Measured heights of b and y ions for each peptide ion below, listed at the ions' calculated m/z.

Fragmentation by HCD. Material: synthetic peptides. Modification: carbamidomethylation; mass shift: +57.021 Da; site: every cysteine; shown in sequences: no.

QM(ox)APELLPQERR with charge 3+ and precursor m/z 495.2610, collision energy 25
166.114 6 y2++
175.119 1 y1
276.101 4 b2
331.220 2 y2
343.191 8 y5++
347.138 2 b3
399.733 7 y6++
456.275 13 y7++
520.796 9 y8++
569.322 100 y9++
573.234 1 b5
604.841 70 y10++
655.332 1 b11++
678.359 5 y11++
685.374 2 y5
686.318 1 b6
799.402 1 b7
1153.556 1 b10

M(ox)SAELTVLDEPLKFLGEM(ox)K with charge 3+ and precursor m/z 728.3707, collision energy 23
147.113 1 y1
235.075 38 b2
294.148 4 y2
306.112 16 b3
434.733 1 y7++
435.154 15 b4
480.212 3 y4
539.802 5 y9++
548.238 8 b5
593.296 1 y5
604.323 11 y10++
649.286 3 b6
661.837 8 y11++
718.379 23 y12++
722.374 100 b13++
740.365 3 y6
748.355 2 b7
767.913 20 y13++
795.908 1 b14++
818.437 49 y14++
852.450 1 b15++
861.439 1 b8
868.460 1 y7
874.979 39 y15++
880.961 1 b16++
939.500 40 y16++
945.482 1 b17++
975.019 39 y17++
976.466 2 b9
981.544 1 y8
1018.535 15 y18++
1078.597 2 y9
1105.508 1 b10
1207.639 1 y10
1322.666 1 y11
1435.750 1 y12

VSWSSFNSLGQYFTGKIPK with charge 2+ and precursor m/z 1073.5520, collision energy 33
147.113 11 y1
187.108 6 b2
244.166 100 y2
357.250 17 y3
373.187 4 b3
460.219 4 b4
485.345 4 y4
542.366 12 y5
547.251 1 b5
643.414 14 y6
694.320 1 b6
726.896 3 y13++
790.482 13 y7
800.430 3 y14++
808.362 4 b7
843.946 6 y15++
887.462 10 y16++
953.545 15 y8
980.502 8 y17++
1024.018 5 y18++
1081.604 5 y9
1138.625 39 y10
1193.559 1 b11
1251.710 14 y11
1338.742 15 y12
1452.785 16 y13
1599.853 7 y14
1686.885 4 y15
1773.917 3 y16
1902.938 3 b17

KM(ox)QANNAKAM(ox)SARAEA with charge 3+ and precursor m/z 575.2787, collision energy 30
219.098 2 y2
276.138 16 b2
295.142 2 b5++
352.163 18 b6++
376.174 3 y7++
387.682 9 b7++
404.196 5 b3
411.692 13 y8++
446.236 12 y4
451.729 5 b8++
475.233 7 b4
475.740 34 y9++
487.248 28 b9++
511.258 37 y10++
517.273 16 y5
560.766 8 b10++
568.280 14 y11++
589.276 11 b5
604.305 57 y6
625.301 25 y12++
660.820 44 y13++
703.319 19 b6
717.851 2 b13++
724.849 74 y14++
751.340 51 y7
753.369 11 b14++
774.356 38 b7
798.367 76 y15++
822.377 100 y8
902.451 6 b8
950.472 18 y9
1021.510 4 y10

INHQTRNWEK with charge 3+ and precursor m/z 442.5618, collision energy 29
147.113 28 y1
183.100 1 b3++
228.134 8 b2
276.155 6 y2
417.217 6 y6++
432.725 6 b7++
462.235 4 y3
481.246 23 y7++
549.776 95 y8++
576.278 6 y4
590.286 14 b9++
606.797 100 y9++
732.379 2 y5
833.426 20 y6
961.485 23 y7

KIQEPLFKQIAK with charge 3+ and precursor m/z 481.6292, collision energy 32
147.113 73 y1
218.150 52 y2
242.186 11 b2
250.147 5 b4++
294.197 9 y5++
298.674 4 b5++
331.234 26 y3
355.216 1 b6++
367.732 20 y6++
370.245 28 b3
424.274 8 y7++
459.293 50 y4
472.800 85 y8++
492.797 4 b8++
499.287 100 b4
537.321 7 y9++
556.827 24 b9++
587.388 71 y5
596.340 42 b5
601.351 18 y10++
613.369 9 b10++
648.887 4 b11++
657.893 25 y11++
709.424 32 b6
734.456 84 y6
847.540 17 y7
856.493 24 b7
944.593 62 y8
984.588 16 b8
1073.635 13 y9
1112.646 2 b9

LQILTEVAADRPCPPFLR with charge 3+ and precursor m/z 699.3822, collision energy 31
175.119 8 y1
242.150 82 b2
288.203 1 y2
355.234 20 b3
468.318 1 b4
521.784 25 y8++
569.366 1 b5
579.298 2 y9++
614.816 5 y10++
629.377 2 y5
650.335 15 y11++
698.408 1 b6
699.869 29 y12++
764.390 21 y13++
814.914 65 y14++
871.456 74 y15++
886.460 7 y7
927.998 100 y16++
992.028 3 y17++
1042.562 3 y8

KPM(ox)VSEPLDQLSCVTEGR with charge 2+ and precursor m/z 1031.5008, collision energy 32
175.119 8 y1
226.155 14 b2
232.140 16 y2
361.183 5 y3
373.190 6 b3
462.231 11 y4
472.259 6 b4
559.291 4 b5
561.299 5 y5
687.838 5 y12++
688.333 18 b6
721.330 8 y6
808.362 15 y7
921.446 9 y8
967.453 11 y17++
1013.497 13 b9
1049.504 43 y9
1164.531 13 y10
1254.640 2 b11
1277.615 4 y11
1374.668 100 y12
1503.711 14 y13
1590.743 33 y14
1689.811 16 y15
1836.847 2 y16

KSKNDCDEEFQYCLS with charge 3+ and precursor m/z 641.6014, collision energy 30
106.050 21 y1
216.134 6 b2
219.134 29 y2
379.165 8 y3
424.682 3 b7++
489.203 4 b8++
553.725 37 b9++
573.299 4 b5
627.259 43 b10++
691.288 100 b11++
772.820 39 b12++
848.357 5 b7
852.835 22 b13++
909.377 5 b14++
977.399 6 b8
1106.442 11 b9
1253.510 7 b10
1381.569 4 b11

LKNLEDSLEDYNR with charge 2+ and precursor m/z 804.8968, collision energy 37
175.119 27 y1
242.186 42 b2
289.162 9 y2
356.229 49 b3
452.225 100 y3
469.313 6 b4
567.252 33 y4
598.356 3 b5
696.295 22 y5
713.383 2 b6
748.355 10 y12++
800.415 1 b7
809.379 16 y6
896.411 85 y7
1011.438 56 y8
1140.480 60 y9
1253.564 38 y10
1367.607 53 y11

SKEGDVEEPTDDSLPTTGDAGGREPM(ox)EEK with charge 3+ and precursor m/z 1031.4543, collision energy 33
147.113 14 y1
216.134 62 b2
276.155 21 y2
345.177 35 b3
517.225 36 b5
524.740 13 y9++
560.259 89 y10++
616.294 33 b6
649.286 16 y5
695.286 14 b13++
696.807 26 y13++
745.336 33 b7
747.330 16 y14++
795.857 100 y15++
874.379 80 b8
895.915 16 y17++
1048.473 23 y9
1109.992 45 y21++
1119.510 70 y10
1234.537 22 y11
1288.569 20 y24++
1291.558 46 y12
1389.565 23 b13
1392.606 25 y13
1502.649 40 b14
1590.706 65 y15